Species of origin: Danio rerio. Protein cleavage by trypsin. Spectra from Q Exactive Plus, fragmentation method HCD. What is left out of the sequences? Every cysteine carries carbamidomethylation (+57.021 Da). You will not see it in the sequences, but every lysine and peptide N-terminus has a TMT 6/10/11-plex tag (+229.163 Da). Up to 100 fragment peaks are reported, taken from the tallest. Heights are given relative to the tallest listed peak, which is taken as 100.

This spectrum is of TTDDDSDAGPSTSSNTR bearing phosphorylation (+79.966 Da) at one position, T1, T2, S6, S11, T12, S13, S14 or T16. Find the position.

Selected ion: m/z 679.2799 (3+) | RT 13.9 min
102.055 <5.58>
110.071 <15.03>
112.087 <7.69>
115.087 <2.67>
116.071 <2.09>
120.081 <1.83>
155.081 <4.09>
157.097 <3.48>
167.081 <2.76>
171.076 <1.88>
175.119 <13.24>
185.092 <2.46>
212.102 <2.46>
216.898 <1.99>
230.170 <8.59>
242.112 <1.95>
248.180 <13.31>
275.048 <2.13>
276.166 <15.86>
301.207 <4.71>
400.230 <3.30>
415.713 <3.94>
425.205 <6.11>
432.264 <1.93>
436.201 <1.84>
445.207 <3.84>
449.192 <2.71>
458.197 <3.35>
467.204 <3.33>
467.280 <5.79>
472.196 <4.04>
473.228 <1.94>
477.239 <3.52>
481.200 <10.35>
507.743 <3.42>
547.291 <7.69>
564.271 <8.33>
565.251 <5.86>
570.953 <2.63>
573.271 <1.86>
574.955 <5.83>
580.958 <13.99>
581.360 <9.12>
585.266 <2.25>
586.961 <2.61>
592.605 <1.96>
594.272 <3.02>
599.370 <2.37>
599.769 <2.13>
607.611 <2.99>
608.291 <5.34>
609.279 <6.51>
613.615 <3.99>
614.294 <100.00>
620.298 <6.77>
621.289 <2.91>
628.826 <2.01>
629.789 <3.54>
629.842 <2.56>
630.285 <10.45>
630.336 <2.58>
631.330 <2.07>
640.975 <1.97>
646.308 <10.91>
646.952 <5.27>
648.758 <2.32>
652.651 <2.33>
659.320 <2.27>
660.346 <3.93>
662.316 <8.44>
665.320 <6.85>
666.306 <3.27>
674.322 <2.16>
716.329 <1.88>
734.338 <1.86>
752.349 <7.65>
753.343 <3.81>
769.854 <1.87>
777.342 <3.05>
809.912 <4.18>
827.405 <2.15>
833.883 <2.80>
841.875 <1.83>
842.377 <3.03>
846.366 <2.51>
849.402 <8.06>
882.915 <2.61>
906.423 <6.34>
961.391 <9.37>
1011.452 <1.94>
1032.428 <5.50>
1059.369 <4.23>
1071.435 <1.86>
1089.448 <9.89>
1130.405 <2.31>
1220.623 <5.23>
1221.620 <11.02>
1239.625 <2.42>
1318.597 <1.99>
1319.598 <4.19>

S6 bears the modification, and the peptide is TTDDDS(ph)DAGPSTSSNTR. b3 at 547.291, b4 at 662.316 and b5 at 777.342 can be explained by S6 but not by T2. Evidence: b3 at 547.291, b4 at 662.316 and b5 at 777.342. Fits S6. Does not fit T1. Evidence: y7 at 752.349, y8 at 849.402 and y9 at 906.423. Fits S6. Does not fit S11.

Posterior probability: 0.99
What each peak is: 276.17 y2; 175.12 y1; 1089.45 b9-98; 961.39 b7-98; 230.17 tag ion; 662.32 b4; 564.27 y5; 849.40 y8; 112.09 R-17 immonium; 547.29 b3; 752.35 y7; 665.32 y6; 906.42 y9; 425.21 y8(2+); 1032.43 b8-98; 1059.37 b7; 445.21 y9-17(2+); 477.24 y4; 777.34 b5; 846.37 b6-98; 1130.41 b8; 242.11 int. GPS; 432.26 b2; 734.34 y7-18